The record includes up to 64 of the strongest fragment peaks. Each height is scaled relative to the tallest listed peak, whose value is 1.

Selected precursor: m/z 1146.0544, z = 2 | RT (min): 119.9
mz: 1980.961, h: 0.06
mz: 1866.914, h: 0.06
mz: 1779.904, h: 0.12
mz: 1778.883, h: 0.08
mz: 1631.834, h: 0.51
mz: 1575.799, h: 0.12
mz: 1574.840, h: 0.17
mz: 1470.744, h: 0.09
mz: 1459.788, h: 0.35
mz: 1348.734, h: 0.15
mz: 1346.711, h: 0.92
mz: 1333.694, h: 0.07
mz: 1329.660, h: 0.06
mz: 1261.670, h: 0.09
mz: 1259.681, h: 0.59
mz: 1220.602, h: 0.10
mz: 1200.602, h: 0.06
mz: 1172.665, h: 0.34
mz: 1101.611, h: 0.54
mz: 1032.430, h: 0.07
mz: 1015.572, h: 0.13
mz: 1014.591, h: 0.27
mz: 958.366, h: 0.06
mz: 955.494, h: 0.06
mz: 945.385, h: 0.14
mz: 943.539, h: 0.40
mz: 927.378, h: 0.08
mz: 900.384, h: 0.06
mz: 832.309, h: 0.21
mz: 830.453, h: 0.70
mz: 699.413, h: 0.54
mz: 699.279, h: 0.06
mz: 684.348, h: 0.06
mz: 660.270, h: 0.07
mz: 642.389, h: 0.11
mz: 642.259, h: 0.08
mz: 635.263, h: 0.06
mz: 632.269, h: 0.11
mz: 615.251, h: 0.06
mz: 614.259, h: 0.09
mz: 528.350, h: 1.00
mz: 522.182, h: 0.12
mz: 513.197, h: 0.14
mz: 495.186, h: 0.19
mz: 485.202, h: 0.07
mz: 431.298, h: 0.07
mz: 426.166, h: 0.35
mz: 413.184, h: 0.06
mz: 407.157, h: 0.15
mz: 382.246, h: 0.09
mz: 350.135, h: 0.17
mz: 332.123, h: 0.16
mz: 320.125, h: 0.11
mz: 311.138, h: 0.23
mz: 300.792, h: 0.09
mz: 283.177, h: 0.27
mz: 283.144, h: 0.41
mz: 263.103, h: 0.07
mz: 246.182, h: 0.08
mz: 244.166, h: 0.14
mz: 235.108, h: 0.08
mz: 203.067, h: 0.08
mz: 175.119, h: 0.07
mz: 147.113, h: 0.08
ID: YFDSFGDLSSASAIMGNPK[Carbamidomethyl]VK (prob. 0.90)
Modified residues: carbamidomethylation on K19; Formula: C102H155N25O33S; Calculated monoisotopic mass: 2290.0940 Da; Share of listed intensity explained: 84%; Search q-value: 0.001; Measured neutral mass: 2290.094 Da; Order not shown by the fragments: Y1-F2
Marked peaks: [(147.113, "y1 +K"), (246.182, "y2 +V"), (431.298, "y3 +K[Carbamidomethyl]"), (528.350, "y4 +P"), (642.389, "y5 +N"), (699.413, "y6 +G"), (830.453, "y7 +M"), (943.539, "y8 +I"), (1014.591, "y9 +A"), (1101.611, "y10 +S"), (1172.665, "y11 +A"), (1259.681, "y12 +S"), (1346.711, "y13 +S"), (1459.788, "y14 +L"), (1574.840, "y15 +D"), (1631.834, "y16 +G"), (1778.883, "y17 +F"), (1980.961, "y19 +DS"), (311.138, "b2 +YF"), (426.166, "b3 +D"), (513.197, "b4 +S"), (660.270, "b5 +F"), (832.309, "b7 +GD"), (945.385, "b8 +L"), (1032.430, "b9 +S"), (1329.660, "y13-NH3"), (495.186, "b4-H2O"), (642.259, "b5-H2O"), (699.279, "b6-H2O"), (927.378, "b8-H2O"), (283.144, "a2"), (485.202, "a4"), (632.269, "a5"), (203.067, "int DS"), (235.108, "int SF"), (263.103, "int FD"), (283.177, "int PK[Carbamidomethyl]"), (320.125, "int FGD"), (332.123, "int FDS-H2O"), (350.135, "int FDS"), (382.246, "int PK[Carbamidomethyl]V"), (407.157, "int DSFG")]

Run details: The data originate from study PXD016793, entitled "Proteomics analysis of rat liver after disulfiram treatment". The sample originates from Rattus norvegicus. Sample details: strain: Sprague-Dawley; material: liver; treatment: disulfiram; dose: 100 mg/kg body weight; medium: standard diet; time: 12 weeks. Proteins were cut into peptides with trypsin. Acquisition: HCD on Q Exactive.